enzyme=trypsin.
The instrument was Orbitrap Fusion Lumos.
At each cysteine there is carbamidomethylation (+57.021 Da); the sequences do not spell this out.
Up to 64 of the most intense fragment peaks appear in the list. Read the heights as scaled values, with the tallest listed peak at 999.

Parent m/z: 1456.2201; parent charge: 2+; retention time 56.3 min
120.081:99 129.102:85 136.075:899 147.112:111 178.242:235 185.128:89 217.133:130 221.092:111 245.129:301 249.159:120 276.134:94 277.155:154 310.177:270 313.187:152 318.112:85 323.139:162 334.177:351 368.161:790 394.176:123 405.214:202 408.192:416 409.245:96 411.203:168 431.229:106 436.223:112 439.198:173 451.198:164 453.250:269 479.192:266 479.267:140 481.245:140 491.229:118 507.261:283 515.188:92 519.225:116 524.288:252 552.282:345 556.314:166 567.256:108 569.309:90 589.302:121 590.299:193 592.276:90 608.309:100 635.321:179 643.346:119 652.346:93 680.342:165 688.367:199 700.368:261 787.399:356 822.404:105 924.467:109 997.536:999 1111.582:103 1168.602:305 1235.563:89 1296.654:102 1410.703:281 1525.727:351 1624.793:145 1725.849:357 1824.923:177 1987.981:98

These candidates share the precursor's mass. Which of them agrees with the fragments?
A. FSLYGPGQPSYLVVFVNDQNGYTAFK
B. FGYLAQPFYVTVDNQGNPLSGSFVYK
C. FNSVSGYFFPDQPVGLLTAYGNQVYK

B, FGYLAQPFYVTVDNQGNPLSGSFVYK. Matched b and y ions stand at 1 for A, 22 for B and 4 for C.

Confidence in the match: 99%
What each peak is: {"imm(F)": 120.081, "y1-H2O": 129.102, "imm(Y)": 136.075, "y1": 147.112, "LA internal": 185.128, "PF-CO internal": 217.133, "GY internal": 221.092, "PF internal": 245.129, "YL-CO internal": 249.159, "YL internal": 277.155, "y2": 310.177, "LAQ internal": 313.187, "GYL internal": 334.177, "b3": 368.161, "GYLA internal": 405.214, "PFY internal": 408.192, "y3": 409.245, "a4": 453.250, "b4": 481.245, "PFYV internal": 507.261, "a5": 524.288, "b5": 552.282, "y4": 556.314, "PLSGSF internal": 589.302, "PFYVT internal": 608.309, "y5": 643.346, "a6": 652.346, "b6": 680.342, "y6": 700.368, "y7": 787.399, "b8": 924.467, "y9": 997.536, "y10": 1111.582, "y11": 1168.602, "y12": 1296.654, "y13": 1410.703, "y14": 1525.727, "y15": 1624.793, "y16": 1725.849, "y17": 1824.923, "y18": 1987.981}